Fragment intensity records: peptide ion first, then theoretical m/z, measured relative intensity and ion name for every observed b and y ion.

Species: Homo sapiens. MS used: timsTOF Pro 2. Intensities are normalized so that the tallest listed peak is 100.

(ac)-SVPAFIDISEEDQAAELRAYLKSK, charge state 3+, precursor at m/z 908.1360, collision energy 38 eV
(326.171, 58) <b3>; (362.240, 61) <y3>; (397.208, 100) <b4>; (433.266, 30) <y7^2>; (544.277, 67) <b5>; (589.848, 10) <y10^2>; (657.361, 57) <b6>; (689.396, 50) <y12^2>;
(772.388, 37) <b7>; (875.952, 53) <y15^2>; (885.472, 11) <b8>; (919.468, 55) <y16^2>; (972.504, 26) <b9>; (976.010, 35) <y17^2>; (1033.524, 76) <y18^2>; (1090.066, 52) <y19^2>;
(1163.600, 66) <y20^2>; (1181.084, 37) <b21^2>; (1199.118, 57) <y21^2>; (1247.645, 54) <y22^2>; (1377.785, 35) <y12>

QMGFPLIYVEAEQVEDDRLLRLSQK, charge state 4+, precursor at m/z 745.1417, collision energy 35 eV
(260.106, 42) <b2>; (317.128, 8) <b3>; (362.203, 26) <y3>; (464.196, 64) <b4>; (507.333, 27) <y8^2>; (561.249, 38) <b5>; (564.846, 10) <y9^2>; (622.359, 31) <y10^2>;
(674.333, 13) <b6>; (686.881, 46) <y11^2>; (736.415, 75) <y12^2>; (787.417, 58) <b7>; (800.444, 39) <y13^2>; (864.966, 25) <y14^2>; (900.484, 32) <y15^2>; (950.480, 23) <b8>;
(965.005, 61) <y16^2>; (1013.658, 24) <y8>; (1014.540, 57) <y17^2>; (1096.071, 100) <y18^2>; (1128.685, 7) <y9>; (1152.613, 32) <y19^2>; (1178.591, 19) <b10>; (1209.155, 30) <y20^2>;
(1243.712, 12) <y10>; (1257.682, 30) <y21^2>

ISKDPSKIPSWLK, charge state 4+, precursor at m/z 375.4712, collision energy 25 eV
(315.684, 100) <y5^2>; (527.301, 96) <b10^2>; (533.308, 53) <y4>; (630.361, 98) <y5>; (743.445, 84) <y6>; (869.509, 82) <b8>; (958.572, 59) <y8>

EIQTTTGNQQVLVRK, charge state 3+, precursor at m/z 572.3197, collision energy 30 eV
(303.214, 31) <y2>; (402.282, 35) <y3>; (515.366, 27) <y4>; (521.312, 100) <y9^2>; (571.836, 41) <y10^2>; (573.288, 43) <b5>; (614.435, 41) <y5>; (622.359, 41) <y11^2>;
(672.883, 19) <y12^2>; (674.336, 36) <b6>; (736.913, 32) <y13^2>; (742.493, 15) <y6>; (793.455, 27) <y14^2>; (870.552, 9) <y7>; (1041.616, 20) <y9>; (1243.712, 18) <y11>

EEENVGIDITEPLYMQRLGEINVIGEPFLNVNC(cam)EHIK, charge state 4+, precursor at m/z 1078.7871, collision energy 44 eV
(388.135, 32) <b3>; (502.178, 45) <b4>; (601.246, 35) <b5>; (658.268, 66) <b6>; (685.848, 100) <y11^2>; (771.352, 9) <b7>; (778.880, 62) <y13^2>; (800.372, 34) <y6>;
(884.956, 48) <y15^2>; (886.379, 48) <b8>; (899.440, 35) <y7>; (999.463, 51) <b9>; (1013.483, 52) <y8>; (1126.567, 13) <y9>; (1215.597, 51) <b21^2>; (1273.636, 78) <y10>;
(1322.152, 69) <b23^2>; (1370.688, 36) <y11>; (1471.726, 33) <b26^2>; (1499.731, 68) <y12>

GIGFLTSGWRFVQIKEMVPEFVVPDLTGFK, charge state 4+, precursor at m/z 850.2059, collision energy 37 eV
(375.203, 48) <b4>; (389.211, 43) <y7^2>; (488.287, 45) <b5>; (538.288, 37) <b10^2>; (561.813, 55) <y10^2>; (565.334, 49) <y5>; (589.334, 36) <b6>; (661.356, 65) <b12^2>;
(674.861, 56) <y12^2>; (676.366, 39) <b7>; (680.361, 31) <y6>; (724.395, 30) <y13^2>; (725.385, 79) <b13^2>; (777.414, 100) <y7>; (789.915, 42) <y14^2>; (876.483, 85) <y8>;
(910.496, 41) <b16^2>; (919.467, 47) <b9>; (975.551, 50) <y9>; (1075.568, 40) <b10>; (1122.619, 5) <y10>; (1138.599, 54) <b20^2>; (1212.133, 53) <b21^2>; (1261.667, 30) <b22^2>;
(1473.783, 24) <b26^2>

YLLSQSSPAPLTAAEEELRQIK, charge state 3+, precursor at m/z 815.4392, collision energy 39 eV
(277.155, 46) <b2>; (390.239, 78) <b3>; (477.271, 41) <b4>; (544.357, 52) <y4>; (605.329, 24) <b5>; (657.441, 26) <y5>; (692.361, 74) <b6>; (749.417, 46) <y13^2>;
(779.393, 46) <b7>; (784.936, 50) <y14^2>; (786.483, 31) <y6>; (833.462, 78) <y15^2>; (876.978, 54) <y16^2>; (915.526, 32) <y7>; (920.494, 62) <y17^2>; (947.483, 23) <b9>;
(984.523, 69) <y18^2>; (1028.039, 100) <y19^2>; (1029.031, 18) <b19^2>; (1044.568, 19) <y8>; (1084.582, 39) <y20^2>; (1115.605, 31) <y9>; (1141.124, 53) <y21^2>; (1157.620, 57) <b11>;
(1186.643, 51) <y10>; (1287.690, 49) <y11>; (1497.827, 5) <y13>

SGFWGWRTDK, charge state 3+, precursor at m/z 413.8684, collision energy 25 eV
(381.698, 73) <y6^2>; (474.738, 70) <y7^2>; (519.289, 45) <y4>; (576.783, 100) <y9^2>; (705.368, 49) <y5>; (762.389, 62) <y6>; (948.469, 42) <y7>

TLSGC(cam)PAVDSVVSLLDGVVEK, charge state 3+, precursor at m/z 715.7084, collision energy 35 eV
(375.224, 30) <y3>; (519.223, 31) <b5>; (531.314, 16) <y5>; (646.341, 16) <y6>; (687.313, 28) <b7>; (759.425, 43) <y7>; (786.381, 16) <b8>; (813.951, 27) <y16^2>;
(872.509, 30) <y8>; (901.408, 16) <b9>; (959.541, 100) <y9>; (988.440, 14) <b10>; (1058.609, 30) <y10>; (1087.509, 22) <b11>; (1157.678, 7) <y11>; (1359.737, 13) <y13>;
(1626.895, 26) <y16>

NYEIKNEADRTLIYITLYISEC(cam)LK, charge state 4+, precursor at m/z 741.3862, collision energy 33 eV
(260.197, 56) <y2>; (375.197, 56) <y6^2>; (420.228, 56) <y3>; (549.270, 12) <y4>; (617.297, 32) <b10^2>; (636.302, 100) <y5>; (667.820, 44) <b11^2>; (724.362, 24) <b12^2>;
(749.386, 13) <y6>; (780.904, 41) <b13^2>; (862.436, 46) <b14^2>; (912.450, 46) <y7>; (918.978, 68) <b15^2>; (969.502, 32) <b16^2>; (1025.534, 27) <y8>; (1026.044, 47) <b17^2>;
(1107.576, 26) <b18^2>; (1126.581, 33) <y9>; (1207.634, 29) <b20^2>